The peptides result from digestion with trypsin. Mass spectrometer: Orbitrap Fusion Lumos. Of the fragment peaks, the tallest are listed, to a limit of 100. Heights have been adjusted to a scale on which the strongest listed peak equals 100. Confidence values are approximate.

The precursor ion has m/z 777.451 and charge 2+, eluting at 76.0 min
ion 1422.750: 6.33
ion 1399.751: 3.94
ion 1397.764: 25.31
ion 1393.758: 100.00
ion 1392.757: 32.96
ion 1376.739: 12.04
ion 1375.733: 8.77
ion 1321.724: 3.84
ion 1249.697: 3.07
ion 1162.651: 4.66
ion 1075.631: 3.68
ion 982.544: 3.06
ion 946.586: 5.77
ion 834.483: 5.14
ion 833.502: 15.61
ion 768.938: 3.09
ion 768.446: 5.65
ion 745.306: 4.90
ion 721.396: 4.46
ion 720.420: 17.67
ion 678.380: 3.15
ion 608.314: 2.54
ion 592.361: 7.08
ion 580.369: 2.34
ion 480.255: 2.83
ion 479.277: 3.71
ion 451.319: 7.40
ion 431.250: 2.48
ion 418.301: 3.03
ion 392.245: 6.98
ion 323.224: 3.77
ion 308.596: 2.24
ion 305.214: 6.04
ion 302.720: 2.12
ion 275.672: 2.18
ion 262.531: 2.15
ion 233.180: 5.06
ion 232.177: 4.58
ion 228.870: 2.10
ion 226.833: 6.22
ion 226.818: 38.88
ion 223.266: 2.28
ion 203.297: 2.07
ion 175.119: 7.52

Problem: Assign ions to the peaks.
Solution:
175.119	y1 +R
480.255	y4 +GTF
608.314	y5 +Q
721.396	y6 +L
834.483	y7 +I
1075.631	y9 +LQ
1162.651	y10 +S
392.245	b1 +(tmtpro)-S
479.277	b2 +S
592.361	b3 +L
720.420	b4 +Q
833.502	b5 +I
946.586	b6 +L
768.446	prec-H2O²⁺
768.938	prec-NH3²⁺
305.214	whole tag

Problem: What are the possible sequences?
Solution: (tmtpro)-SSLQILQGTFR, probability 0.99

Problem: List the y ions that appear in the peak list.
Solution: y1, y4, y5, y6, y7, y9 and y10.

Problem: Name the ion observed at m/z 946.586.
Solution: The peak at m/z 946.586 belongs to b6, i.e. the first 6 residues (SSLQIL), charge 1+.

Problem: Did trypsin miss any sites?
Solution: None were missed.

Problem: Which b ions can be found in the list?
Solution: b1, b2, b3, b4, b5 and b6.